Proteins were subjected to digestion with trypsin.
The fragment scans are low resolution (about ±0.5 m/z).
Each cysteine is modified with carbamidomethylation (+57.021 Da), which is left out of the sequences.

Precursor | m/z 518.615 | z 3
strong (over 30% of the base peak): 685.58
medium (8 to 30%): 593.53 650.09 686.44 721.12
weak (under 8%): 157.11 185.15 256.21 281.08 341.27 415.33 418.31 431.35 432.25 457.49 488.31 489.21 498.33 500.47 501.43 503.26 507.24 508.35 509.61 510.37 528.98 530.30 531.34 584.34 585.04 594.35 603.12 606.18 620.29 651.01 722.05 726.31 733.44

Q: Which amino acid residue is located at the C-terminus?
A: Lysine [K].

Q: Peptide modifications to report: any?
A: No, nothing to report.

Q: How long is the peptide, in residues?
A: Number of residues: 14.

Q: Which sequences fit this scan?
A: LAALEWHISDLASK
Probability correct: 0.99

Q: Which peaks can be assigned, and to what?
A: y12^2 685.58, y13^2 721.12, y11^2 650.09, y10^2 593.53, b2 185.15, y9^2 528.98, a2 157.11, b3 256.21